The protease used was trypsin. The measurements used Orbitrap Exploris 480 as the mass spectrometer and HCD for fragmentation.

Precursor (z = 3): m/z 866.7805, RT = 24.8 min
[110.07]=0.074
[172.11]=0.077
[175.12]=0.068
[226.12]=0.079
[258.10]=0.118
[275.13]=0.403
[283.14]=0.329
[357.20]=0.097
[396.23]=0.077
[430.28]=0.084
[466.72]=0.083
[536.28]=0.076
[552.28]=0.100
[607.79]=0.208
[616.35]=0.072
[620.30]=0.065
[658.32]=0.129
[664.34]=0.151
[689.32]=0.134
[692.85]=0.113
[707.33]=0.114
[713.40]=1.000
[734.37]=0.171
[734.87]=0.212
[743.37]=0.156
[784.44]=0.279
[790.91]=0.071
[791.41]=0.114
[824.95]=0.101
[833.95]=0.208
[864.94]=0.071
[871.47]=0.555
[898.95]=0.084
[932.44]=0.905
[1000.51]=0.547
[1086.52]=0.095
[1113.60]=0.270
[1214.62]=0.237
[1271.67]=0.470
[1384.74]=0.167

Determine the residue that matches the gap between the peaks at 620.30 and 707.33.
It works out to 87.03, which fits serine (S) (residue mass 87.03).

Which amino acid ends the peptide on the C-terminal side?
Arginine, R.

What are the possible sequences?
#1 HHPFTSPQPGQLGTLESAPGEALAR, probability 0.99

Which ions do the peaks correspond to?
y1 = 175.12; y4 = 430.28; y6 = 616.35; y7 = 713.40; y7^2+ = 357.20; y8 = 784.44; y9 = 871.47; y10 = 1000.51; y11 = 1113.60; y13 = 1271.67; y14 = 1384.74; y17^2+ = 833.95; b2 = 275.13; b5 = 620.30; b6 = 707.33; b8 = 932.44; b8^2+ = 466.72; b10 = 1086.52; b11^2+ = 607.79; b12^2+ = 664.34; b13^2+ = 692.85; b14^2+ = 743.37; y17-H2O^2+ = 824.95; b6-H2O = 689.32; b14-H2O^2+ = 734.37; b15-H2O^2+ = 790.91; b17-H2O^2+ = 898.95; PQ internal = 226.12; QPG internal = 283.14; PGQL internal = 396.23; PFTSPQ internal = 658.32; immonium H = 110.07; b14-H2O^2+ iso1 = 734.87; b15-H2O^2+ iso1 = 791.41